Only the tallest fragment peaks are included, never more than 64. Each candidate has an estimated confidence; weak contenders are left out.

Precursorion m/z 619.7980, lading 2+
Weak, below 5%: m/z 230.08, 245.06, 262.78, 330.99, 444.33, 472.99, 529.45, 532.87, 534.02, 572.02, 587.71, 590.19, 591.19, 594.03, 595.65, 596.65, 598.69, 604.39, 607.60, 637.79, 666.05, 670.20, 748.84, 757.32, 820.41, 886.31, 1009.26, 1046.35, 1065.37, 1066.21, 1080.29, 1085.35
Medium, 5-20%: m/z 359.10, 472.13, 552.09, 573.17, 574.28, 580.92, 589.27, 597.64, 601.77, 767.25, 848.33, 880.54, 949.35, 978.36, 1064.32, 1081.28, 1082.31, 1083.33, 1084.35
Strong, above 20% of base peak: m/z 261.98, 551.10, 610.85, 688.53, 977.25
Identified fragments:
* 688.53 = b4
* 551.10 = y4
* 977.25 = b6
* 610.85 = p-18^2
* 261.98 = y2
* 880.54 = y7
* 359.10 = b1
* 573.17 = b3
* 978.36 = b6 iso1
* 552.09 = y4 iso1
* 472.13 = b2
* 848.33 = b5
* 767.25 = y6
* 1064.32 = b7
* 949.35 = a6
* 534.02 = y4-17
* 330.99 = a1
* 666.05 = y5
* 245.06 = y2-17
* 1065.37 = b7 iso1
* 472.99 = b2 iso1
Leading candidate: [TMT6plex]-EITDC[Carbamidomethyl]ESR
How sure: 0.99
Mods: a TMT 6/10/11-plex tag on the N-terminus and carbamidomethylation on C5; Elemental formula: C46[13C]4H84N13[15N]O20S; Theoretical neutral mass: 1237.5812 Da; Mass error: +0.2 ppm; Protein: V-type proton ATPase subunit a, Golgi isoform (STV1, P37296); Organism: Saccharomyces cerevisiae

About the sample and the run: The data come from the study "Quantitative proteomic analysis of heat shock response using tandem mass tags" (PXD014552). Sample organism: Saccharomyces cerevisiae. Sample conditions: run type: fraction series; method: TMT 2-plex, multinotch SPS-MS3, Orbitrap Fusion; fraction: fraction 6. The fragment scans are low resolution (about ±0.5 m/z).